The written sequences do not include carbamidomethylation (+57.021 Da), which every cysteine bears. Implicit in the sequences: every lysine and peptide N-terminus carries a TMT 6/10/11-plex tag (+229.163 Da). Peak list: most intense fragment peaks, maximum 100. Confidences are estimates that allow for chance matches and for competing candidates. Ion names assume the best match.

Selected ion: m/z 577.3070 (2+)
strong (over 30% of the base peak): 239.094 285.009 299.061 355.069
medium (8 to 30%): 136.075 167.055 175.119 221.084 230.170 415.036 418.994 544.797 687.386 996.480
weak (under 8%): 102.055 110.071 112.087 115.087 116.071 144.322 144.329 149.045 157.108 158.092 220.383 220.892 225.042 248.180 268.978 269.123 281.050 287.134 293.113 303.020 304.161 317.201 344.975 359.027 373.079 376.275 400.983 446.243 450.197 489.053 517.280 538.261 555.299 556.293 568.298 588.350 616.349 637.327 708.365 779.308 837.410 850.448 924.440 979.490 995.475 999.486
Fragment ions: 102.06: imm(E); 112.09: imm(R-NH3); 136.08: imm(Y); 157.11: y1-H2O; 158.09: y1-NH3; 175.12: y1; 230.17: whole tag; 287.13: y2-NH3; 304.16: y2; 317.20: b1; 446.24: b2; 450.20: y3-NH3; 517.28: b3; 538.26: y4; 568.30: precursor-H2O^2+; 588.35: a4; 616.35: b4; 637.33: y5; 687.39: b5; 708.37: y6; 837.41: y7; 850.45: b6; 979.49: b7
Matches:
  SEAVAYER, probability 99%
Modifications: only the fixed ones | Formula: C47[13C]4H81N12[15N]O17 | Calculated monoisotopic mass: 1152.5978 Da | Precursor mass error: +1.4 ppm | Cleavages seen: 7 of 7 | Organism: Oceanidesulfovibrio marinus | Measured neutral mass: 1152.599 Da | Order taken from the database: none

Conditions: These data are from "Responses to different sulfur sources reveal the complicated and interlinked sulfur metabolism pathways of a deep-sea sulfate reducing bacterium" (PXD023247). Sample species: Oceanidesulfovibrio marinus. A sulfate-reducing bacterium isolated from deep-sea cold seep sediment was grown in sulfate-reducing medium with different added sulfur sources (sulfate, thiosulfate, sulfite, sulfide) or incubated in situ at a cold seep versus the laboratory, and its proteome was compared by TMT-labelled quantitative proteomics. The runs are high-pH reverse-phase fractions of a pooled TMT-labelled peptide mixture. Sample conditions: run type: fraction series; strain: CS1; material: cells. Proteolysis was carried out with trypsin. These are HCD spectra acquired on Q Exactive Plus.